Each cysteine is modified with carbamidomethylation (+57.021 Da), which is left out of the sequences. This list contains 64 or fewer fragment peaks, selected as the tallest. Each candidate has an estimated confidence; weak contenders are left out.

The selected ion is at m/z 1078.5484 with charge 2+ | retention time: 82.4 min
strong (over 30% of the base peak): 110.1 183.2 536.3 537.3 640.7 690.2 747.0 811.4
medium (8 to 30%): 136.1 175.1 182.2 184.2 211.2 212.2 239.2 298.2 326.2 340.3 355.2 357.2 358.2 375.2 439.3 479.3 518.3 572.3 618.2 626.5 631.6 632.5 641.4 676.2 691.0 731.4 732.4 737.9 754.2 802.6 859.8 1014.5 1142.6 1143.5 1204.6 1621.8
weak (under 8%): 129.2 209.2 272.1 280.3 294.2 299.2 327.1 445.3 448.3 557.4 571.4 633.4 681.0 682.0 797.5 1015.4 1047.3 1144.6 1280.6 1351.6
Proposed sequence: NPYSIRPWQHVLEPLSGY
ID confidence: almost certain, 99%
Modified residues: none | Monoisotopic mass: 2155.0851 Da | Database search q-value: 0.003 | Order not shown by the fragments: N1-Y3, S4-R6, P7-H10, L12-E13
Fragment assignments: 182.2 = y1; 239.2 = y2; 326.2 = y3; 439.3 = y4; 536.3 = y5; 375.2 = b3; 731.4 = b6; 640.7 = b10++; 690.2 = b11++; 518.3 = y5-H2O; 357.2 = b3-H2O; 358.2 = b3-NH3; 445.3 = b4-NH3; 557.4 = b5-H2O; 681.0 = b11-H2O++; 811.4 = b7-NH3 or b13++; 1014.5 = b8 or y9; 1142.6 = y10 or b9; 110.1 = immonium H; 136.1 = immonium Y; 537.3 = y5 isotope; 732.4 = b6 isotope

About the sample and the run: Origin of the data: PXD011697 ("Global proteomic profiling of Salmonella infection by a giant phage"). Organism of origin: Salmonella phage SPN3US. Recorded for this sample: material: cells; medium: M9CA medium with glucose. Proteins were cut into peptides with trypsin. Recorded on Orbitrap Fusion Lumos. MS2 resolution: low (0.5 m/z tolerance).